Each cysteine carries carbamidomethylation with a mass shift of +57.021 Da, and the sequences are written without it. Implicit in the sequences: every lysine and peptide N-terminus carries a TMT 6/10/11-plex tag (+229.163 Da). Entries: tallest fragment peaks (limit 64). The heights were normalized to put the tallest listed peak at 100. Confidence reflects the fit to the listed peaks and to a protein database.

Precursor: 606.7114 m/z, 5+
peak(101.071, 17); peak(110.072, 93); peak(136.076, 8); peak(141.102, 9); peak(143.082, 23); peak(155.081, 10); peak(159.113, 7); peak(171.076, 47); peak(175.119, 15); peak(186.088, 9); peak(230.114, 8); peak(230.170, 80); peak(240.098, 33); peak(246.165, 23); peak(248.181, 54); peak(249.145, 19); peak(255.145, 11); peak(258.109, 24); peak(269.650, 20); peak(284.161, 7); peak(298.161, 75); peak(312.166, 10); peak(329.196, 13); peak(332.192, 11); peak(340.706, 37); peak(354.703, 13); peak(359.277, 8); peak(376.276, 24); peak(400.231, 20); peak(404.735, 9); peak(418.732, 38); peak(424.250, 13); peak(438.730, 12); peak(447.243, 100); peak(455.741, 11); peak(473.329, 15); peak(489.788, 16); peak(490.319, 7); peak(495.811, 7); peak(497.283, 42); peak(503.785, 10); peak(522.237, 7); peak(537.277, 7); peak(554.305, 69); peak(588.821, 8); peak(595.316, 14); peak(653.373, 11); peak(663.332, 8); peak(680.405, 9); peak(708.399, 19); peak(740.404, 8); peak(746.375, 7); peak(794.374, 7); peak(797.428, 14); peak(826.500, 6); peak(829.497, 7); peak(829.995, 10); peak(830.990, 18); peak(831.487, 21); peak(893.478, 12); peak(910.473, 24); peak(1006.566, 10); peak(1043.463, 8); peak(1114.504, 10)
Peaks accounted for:
m/z 101.07: imm Q
m/z 110.07: imm H
m/z 143.08: internal P(+15.99)G-CO
m/z 155.08: internal GP
m/z 171.08: internal P(+15.99)G
m/z 175.12: y1
m/z 186.09: internal QG
m/z 230.17: tag ion
m/z 240.10: internal P(+15.99)GS-H2O
m/z 249.15: y5 2+
m/z 255.15: y2-NH3
m/z 258.11: internal P(+15.99)GS
m/z 269.65: b3 2+
m/z 284.16: internal GLP(+15.99)
m/z 298.16: b4 2+
m/z 312.17: y3-NH3
m/z 329.20: y3
m/z 354.70: b5 2+
m/z 400.23: y4
m/z 418.73: b6 2+
m/z 424.25: b2
m/z 438.73: b7-NH3 2+
m/z 447.24: b7 2+
m/z 455.74: y10 2+
m/z 497.28: y5
m/z 503.79: b8 2+
m/z 537.28: y6-NH3
m/z 554.31: y6
m/z 588.82: b10 2+
m/z 595.32: b4
m/z 653.37: y7
m/z 680.41: a5
m/z 708.40: b5
m/z 740.40: y8
m/z 797.43: y9
m/z 893.48: b7
m/z 910.47: y10
m/z 1006.57: b8
Sequences that fit:
#1 GHNGLQGLP(+15.99)GIAGHHGDQGAP(+15.99)GSVGPAGPR: 0.70
Observed mass: 3028.521 Da

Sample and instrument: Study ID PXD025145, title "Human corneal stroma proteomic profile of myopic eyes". Taxonomy: Homo sapiens. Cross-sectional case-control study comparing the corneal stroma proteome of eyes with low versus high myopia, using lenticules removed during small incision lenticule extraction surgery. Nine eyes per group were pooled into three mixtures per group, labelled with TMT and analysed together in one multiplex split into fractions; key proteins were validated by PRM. Recorded for this sample: run type: fraction series; material: corneal stroma tissue (surgical lenticule); clinical group: myopia; tmt channels: low myopia (3 pools) and high myopia (3 pools); fraction: fraction 14. Cleavage enzyme: trypsin. The instrument was Q Exactive, and the fragmentation method was HCD.